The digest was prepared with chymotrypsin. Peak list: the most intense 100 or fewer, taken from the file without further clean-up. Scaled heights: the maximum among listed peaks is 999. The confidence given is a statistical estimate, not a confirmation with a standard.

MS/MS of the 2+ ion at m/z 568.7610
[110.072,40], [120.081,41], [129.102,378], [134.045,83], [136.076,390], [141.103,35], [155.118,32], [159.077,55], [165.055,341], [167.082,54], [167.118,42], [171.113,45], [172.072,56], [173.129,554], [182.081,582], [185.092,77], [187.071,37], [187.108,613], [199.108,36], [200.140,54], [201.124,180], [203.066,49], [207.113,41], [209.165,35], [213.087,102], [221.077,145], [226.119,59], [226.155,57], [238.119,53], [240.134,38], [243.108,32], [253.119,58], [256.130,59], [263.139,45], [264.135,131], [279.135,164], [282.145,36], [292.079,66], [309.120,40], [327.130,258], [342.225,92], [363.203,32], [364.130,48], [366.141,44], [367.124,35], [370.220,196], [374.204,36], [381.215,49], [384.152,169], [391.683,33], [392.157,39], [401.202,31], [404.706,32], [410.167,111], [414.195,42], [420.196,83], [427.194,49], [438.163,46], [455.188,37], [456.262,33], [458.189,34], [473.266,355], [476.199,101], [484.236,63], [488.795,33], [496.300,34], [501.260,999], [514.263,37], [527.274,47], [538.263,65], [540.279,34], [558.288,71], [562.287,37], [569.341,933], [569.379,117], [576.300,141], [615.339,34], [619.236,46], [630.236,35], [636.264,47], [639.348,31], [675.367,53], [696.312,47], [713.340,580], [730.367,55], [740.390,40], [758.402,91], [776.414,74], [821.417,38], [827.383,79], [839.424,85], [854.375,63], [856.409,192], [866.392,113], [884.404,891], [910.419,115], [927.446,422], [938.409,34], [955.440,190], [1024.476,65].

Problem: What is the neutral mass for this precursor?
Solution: 1135.507 Da. Working: subtract the proton mass 1.00728 from the m/z, then multiply by 2.

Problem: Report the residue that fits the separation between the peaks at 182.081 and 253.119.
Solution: Measured gap 71.038 versus residue mass 71.037: a match to alanine (A).

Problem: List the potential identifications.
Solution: RNVMPDNGAY
Chance of being right: 99%
Also possible: -

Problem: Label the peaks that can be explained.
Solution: 182.081 [y1], 253.119 [y2], 636.264 [y6], 370.220 [b3], 501.260 [b4], 713.340 [b6], 827.383 [b7], 414.195 [b7 2+], 884.404 [b8], 955.440 [b9], 619.236 [y6-NH3], 484.236 [b4-NH3], 696.312 [b6-NH3], 866.392 [b8-H2O], 938.409 [b9-NH3], 342.225 [a3], 473.266 [a4], 856.409 [a8], 927.446 [a9], 243.108 [internal NGA], 327.130 [internal PDN], 384.152 [internal PDNG], 455.188 [internal PDNGA], 136.076 [imm Y]

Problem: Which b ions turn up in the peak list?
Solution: b3, b4, b6, b7, b8 and b9.

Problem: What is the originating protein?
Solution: Monoglyceride lipase faah-4 (faah-4, Q9U217), residues 406 to 415.

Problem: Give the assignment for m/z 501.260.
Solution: You are looking at b4 at m/z 501.260, which corresponds to the first 4 residues (RNVM), charge 1+.